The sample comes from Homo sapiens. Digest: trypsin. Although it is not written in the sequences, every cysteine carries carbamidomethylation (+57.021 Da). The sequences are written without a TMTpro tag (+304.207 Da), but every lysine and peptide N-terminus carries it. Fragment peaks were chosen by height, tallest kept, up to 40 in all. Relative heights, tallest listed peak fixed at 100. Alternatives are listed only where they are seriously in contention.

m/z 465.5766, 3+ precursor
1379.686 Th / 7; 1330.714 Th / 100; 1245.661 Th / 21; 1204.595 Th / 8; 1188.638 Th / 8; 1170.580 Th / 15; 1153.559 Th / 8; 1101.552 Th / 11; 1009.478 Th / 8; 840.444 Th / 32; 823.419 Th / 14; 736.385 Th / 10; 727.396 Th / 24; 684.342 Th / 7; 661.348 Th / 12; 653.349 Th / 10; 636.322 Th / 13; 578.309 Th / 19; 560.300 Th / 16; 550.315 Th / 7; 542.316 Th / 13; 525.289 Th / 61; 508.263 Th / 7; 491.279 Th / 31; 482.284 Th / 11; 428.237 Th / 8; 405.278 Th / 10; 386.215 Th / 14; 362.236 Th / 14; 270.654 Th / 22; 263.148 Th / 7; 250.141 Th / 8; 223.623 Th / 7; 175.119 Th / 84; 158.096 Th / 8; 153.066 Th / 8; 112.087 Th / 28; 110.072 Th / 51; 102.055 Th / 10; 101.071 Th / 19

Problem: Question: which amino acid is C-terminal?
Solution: It is arginine (R).

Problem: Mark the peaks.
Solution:
ion	m/z
y1 +R	175.119
y4 +PNR	542.316
b1 +G	362.236
b2 +E	491.279
b3 +S	578.309
y3-NH3	428.237
y4-NH3	525.289
y4-NH3²⁺	263.148
y5-NH3	653.349
y7-CH4SO	840.444
b3-H2O	560.300
b4-CH4SO	661.348
a3	550.315
immonium Q	101.071
immonium E	102.055
immonium R-NH3	112.087

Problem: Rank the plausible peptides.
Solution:
* GESM[Oxidation]QPNRR [0.99]

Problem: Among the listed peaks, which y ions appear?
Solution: y1 and y4.

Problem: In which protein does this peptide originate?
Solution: Eukaryotic translation initiation factor 3 subunit G (EIF3G, O75821), residues 226 to 234.

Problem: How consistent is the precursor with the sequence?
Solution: Compared with the calculated m/z (465.5758), the error amounts to +1.6 ppm.

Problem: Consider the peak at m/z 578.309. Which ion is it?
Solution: You are looking at b3 at m/z 578.309, which corresponds to the first 3 residues (GES), charge 1+.